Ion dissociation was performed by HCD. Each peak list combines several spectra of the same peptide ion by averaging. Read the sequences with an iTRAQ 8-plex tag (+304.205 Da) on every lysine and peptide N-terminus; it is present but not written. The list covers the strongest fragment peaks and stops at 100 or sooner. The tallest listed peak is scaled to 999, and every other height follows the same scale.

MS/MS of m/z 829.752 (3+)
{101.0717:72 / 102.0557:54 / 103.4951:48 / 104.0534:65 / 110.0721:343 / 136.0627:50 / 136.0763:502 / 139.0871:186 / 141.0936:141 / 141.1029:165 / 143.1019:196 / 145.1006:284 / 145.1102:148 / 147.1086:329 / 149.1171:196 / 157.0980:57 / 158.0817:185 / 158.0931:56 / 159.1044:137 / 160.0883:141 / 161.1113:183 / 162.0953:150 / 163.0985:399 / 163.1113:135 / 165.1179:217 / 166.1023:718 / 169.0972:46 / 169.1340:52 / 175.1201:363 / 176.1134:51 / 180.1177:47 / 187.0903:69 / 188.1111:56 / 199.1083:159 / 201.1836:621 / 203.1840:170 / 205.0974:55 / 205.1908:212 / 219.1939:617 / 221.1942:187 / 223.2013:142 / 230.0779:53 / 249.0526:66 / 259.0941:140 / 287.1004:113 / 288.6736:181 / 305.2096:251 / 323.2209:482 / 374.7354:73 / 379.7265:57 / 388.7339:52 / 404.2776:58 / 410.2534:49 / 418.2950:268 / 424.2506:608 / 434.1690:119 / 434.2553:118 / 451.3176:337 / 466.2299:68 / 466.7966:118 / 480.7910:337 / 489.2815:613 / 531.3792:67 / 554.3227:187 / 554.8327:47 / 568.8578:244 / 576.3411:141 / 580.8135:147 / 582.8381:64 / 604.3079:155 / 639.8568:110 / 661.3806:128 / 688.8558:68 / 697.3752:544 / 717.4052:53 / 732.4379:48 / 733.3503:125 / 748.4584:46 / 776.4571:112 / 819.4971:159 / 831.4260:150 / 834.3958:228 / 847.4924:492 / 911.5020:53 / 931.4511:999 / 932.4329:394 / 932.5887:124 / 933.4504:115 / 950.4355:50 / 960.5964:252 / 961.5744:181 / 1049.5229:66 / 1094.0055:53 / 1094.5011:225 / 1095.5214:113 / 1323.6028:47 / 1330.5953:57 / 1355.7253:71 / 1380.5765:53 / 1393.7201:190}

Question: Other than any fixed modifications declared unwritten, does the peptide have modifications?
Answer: No reportable modification.

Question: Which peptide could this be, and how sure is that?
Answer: RDSLAIFGNDYPTEDGTGVR (confident, 99%)

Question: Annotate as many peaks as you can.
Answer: imm. E (102.0557) | imm. Y (136.0763) | internal GV (157.0980) | y(1)-NH3 (158.0931) | y(1) (175.1201) | internal PT (199.1083) | internal FG (205.0974) | internal ND (230.0779) | internal GND (287.1004) | b(2)++ (288.6736) | tag ion (305.2096) | b(4)-H2O++ (379.7265) | b(4)++ (388.7339) | b(5)++ (424.2506) | internal FGND (434.1690) | y(9)++ (466.2299) | b(6)++ (480.7910) | y(5) (489.2815) | b(7)++ (554.3227) | b(7)++ iso1 (554.8327) | b(2) (576.3411) | b(8)++ (582.8381) | y(6) (604.3079) | b(9)++ (639.8568) | b(10)-NH3++ (688.8558) | b(10)++ (697.3752) | y(7) (733.3503) | a(4) (748.4584) | b(4) (776.4571) | a(5) (819.4971) | y(8) (834.3958) | b(5) (847.4924) | y(9) (931.4511) | a(6) (932.5887) | b(14)-H2O++ (933.4504) | b(6) (960.5964) | y(10) (1094.5011) | y(10) iso1 (1095.5214) | y(12) (1323.6028) | y(13) (1380.5765) | b(10) (1393.7201)

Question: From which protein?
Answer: UDP-glucose 4-epimerase (galE, P09147), residues 212 to 231.

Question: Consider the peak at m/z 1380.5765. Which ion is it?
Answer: At m/z 1380.5765: y(13), corresponding to the last 13 residues (GNDYPTEDGTGVR), charge 1+.

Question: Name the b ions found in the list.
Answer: b2, b4, b5, b6, b7, b8, b9 and b10.

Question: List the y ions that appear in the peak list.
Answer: y1, y5, y6, y7, y8, y9, y10, y12 and y13.